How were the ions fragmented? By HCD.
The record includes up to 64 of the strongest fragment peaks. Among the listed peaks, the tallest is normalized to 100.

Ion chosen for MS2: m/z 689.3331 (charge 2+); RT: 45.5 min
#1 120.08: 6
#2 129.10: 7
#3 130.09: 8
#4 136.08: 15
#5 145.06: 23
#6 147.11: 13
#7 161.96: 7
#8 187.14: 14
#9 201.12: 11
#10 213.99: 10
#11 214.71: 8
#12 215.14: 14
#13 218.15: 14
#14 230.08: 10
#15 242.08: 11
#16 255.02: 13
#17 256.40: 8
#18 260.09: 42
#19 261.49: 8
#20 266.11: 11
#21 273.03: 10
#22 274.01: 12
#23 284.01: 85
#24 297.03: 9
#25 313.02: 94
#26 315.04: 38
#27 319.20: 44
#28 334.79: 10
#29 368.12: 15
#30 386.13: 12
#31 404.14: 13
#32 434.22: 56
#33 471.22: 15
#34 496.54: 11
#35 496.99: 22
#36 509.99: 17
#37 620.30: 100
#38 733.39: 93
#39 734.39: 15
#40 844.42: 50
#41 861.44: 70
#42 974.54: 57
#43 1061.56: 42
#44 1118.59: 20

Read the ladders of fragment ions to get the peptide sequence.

Taking the precursor at m/z 689.3331 with its charge of 2+, we get a neutral mass of 1376.652 Da.

y ladder (C-terminus first), start = water + proton (19.018):
y1 147.11: +128.09 = K
y2 218.15: +71.04 = A
y3 319.20: +101.05 = T
y4 434.22: +115.02 = D
y5 620.30: +186.08 = W
y6 733.39: +113.09 = L/I
y7 861.44: +128.05 = Q
y8 974.54: +113.10 = L/I
y9 1061.56: +87.02 = S
y10 1118.59: +57.03 = G
Remaining mass between the last y ion and MH+: 259.07 = a gap, not read here

b series, N-terminal residue first, counted from a proton (1.007):
b2 145.06: +144.05 = perhaps G + S (order unknown)
b3 260.09: +115.03 = D
b5 404.14: +144.05 = perhaps G + S (order unknown)

The steps fix <144.05>DGSLQLWDTAK, where a mass stands for residues that they leave open. L = Leu or Ile.

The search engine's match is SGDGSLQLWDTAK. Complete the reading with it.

SG accounts for the 144.05 gap (calc. 144.053).
Total: 1376.657 Da calculated, 1376.652 Da from the precursor.

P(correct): 0.99
Labelled peaks:
y1-H2O 129.10
y1-NH3 130.09
b2 145.06
y1 147.11
y2-NH3 201.12
y2 218.15
GDG internal 230.08
b3-H2O 242.08
b3 260.09
y3 319.20
b5-H2O 386.13
b5 404.14
y4 434.22
y5 620.30
y6 733.39
y7-NH3 844.42
y7 861.44
y8 974.54
y9 1061.56
y10 1118.59